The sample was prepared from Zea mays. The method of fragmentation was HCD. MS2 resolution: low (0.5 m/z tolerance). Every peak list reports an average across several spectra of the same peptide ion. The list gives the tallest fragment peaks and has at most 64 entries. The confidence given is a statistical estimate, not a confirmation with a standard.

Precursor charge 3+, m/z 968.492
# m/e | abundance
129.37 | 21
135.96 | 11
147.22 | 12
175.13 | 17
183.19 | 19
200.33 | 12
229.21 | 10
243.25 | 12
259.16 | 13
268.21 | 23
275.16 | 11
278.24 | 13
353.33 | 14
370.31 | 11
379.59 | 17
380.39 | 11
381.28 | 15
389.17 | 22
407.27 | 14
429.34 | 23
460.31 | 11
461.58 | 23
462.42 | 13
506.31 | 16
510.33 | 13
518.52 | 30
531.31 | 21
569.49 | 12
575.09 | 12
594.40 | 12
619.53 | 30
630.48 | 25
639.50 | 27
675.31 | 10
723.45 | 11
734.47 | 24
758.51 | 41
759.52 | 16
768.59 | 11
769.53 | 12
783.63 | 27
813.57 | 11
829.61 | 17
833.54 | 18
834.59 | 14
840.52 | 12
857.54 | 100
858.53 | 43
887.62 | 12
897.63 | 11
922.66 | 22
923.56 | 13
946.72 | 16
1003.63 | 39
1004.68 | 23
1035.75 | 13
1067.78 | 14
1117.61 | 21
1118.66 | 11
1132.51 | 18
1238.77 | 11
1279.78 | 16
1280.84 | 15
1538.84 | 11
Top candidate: HHNAAVQVPIGLEEEFEGLVDLVEMK
Confidence: firm, 99%
Calculated mass: 2902.4535 Da
Order not shown by the fragments: P9-I10, G11-E13, F16-E17, D21-L22
What each peak is:
ion	m/z
b8	857.54
b8 isotope	858.53
b7	758.51
y9	1003.63
y5 or b12++	619.53
b6	630.48
y6	734.47
b8++	429.34
y9 isotope	1004.68
b3	389.17
b5	531.31
y7	833.54
y11	1279.78
b7 isotope	759.52
y8	946.72
y4	506.31
y11 isotope	1280.84
b10	1067.78
y3	407.27
y2	278.24
b8-NH3	840.52
y1	147.22
y13++	769.53
b2	275.16
b4	460.31